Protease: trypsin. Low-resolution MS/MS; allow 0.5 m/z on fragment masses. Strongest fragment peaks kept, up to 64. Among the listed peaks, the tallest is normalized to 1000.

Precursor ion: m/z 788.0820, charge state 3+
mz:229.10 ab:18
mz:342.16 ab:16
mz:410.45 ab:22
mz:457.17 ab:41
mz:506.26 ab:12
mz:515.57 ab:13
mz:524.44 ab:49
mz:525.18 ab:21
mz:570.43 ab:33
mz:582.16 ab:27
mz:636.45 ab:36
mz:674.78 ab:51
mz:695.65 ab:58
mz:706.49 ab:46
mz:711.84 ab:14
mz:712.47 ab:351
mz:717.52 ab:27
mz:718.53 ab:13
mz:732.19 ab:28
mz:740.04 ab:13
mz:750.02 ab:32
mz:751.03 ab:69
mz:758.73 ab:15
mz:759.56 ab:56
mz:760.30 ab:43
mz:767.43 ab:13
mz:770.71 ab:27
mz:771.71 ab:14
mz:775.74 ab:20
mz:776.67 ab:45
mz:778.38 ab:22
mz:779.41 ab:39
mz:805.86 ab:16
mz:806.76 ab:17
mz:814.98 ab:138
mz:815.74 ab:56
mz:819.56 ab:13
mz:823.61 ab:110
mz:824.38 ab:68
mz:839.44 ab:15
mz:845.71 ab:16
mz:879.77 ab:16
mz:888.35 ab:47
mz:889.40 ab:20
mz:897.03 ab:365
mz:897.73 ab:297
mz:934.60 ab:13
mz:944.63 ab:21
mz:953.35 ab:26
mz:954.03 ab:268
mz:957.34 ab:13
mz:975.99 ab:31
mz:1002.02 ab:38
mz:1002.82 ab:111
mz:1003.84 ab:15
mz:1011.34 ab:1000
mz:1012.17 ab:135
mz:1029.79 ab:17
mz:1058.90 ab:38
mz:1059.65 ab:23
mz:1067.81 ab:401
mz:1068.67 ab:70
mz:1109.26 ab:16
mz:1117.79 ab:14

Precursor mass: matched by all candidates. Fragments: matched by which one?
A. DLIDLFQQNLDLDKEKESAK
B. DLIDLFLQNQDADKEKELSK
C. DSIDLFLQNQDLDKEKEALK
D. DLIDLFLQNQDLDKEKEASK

Answer A: DLIDLFQQNLDLDKEKESAK. Matches (b and y ions) = 19 for A, 14 for B, 5 for C and 16 for D.

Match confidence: 90%
Annotated peaks:
410.45  y7++
457.17  b4
524.44  y9++
570.43  b5
695.65  y12++
712.47  y18+++
717.52  b6
718.53  b6 M+1
759.56  y13++
823.61  y14++
897.03  y15++
1002.82  y17-NH3++
1011.34  y17++
1067.81  y18++